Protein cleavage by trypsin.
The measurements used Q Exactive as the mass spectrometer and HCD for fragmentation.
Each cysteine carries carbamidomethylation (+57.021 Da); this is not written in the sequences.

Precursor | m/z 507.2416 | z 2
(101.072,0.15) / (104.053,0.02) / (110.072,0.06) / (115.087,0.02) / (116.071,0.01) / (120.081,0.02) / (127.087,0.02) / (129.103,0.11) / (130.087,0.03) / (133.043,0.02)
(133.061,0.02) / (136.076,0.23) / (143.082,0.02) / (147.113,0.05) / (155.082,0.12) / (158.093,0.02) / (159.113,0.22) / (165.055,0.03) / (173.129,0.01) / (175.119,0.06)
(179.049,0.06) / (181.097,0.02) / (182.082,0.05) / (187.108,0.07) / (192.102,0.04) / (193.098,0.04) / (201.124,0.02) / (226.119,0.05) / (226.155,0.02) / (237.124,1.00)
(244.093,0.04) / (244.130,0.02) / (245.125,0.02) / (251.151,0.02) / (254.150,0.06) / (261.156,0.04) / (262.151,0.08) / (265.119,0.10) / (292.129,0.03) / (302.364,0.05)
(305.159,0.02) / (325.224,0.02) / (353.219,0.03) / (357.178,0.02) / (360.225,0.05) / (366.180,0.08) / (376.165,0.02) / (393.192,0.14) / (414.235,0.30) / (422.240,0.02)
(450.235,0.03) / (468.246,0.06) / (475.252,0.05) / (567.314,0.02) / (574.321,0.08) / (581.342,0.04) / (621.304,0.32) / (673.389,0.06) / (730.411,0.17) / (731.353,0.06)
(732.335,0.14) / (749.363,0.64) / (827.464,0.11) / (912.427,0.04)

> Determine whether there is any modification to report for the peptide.
Nope.

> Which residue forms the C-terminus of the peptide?
Arginine, i.e. R.

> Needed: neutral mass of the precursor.
A neutral mass of 1012.469 Da follows from (m/z − 1.00728) × 2.

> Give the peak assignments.
175.119 y1 +R | 262.151 y2 +S | 393.192 y3 +M | 621.304 y5 +DI | 749.363 y6 +Q | 912.427 y7 +Y | 265.119 b2 +TY | 158.093 y1-17 | 245.125 y2-17 | 376.165 y3-17 | 731.353 y6-18 | 732.335 y6-17 | 366.180 y6-18^2 | 237.124 a2 | 244.093 internal QD | 292.129 internal YQ | 357.178 internal QDI | 101.072 Imm-Q | 104.053 Imm-M | 136.076 Imm-Y

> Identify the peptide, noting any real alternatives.
TYQDIMSR
Conf.: confident

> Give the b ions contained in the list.
b2.

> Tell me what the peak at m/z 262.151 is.
m/z 262.151: y2, the last 2 residues (SR), charge 1+.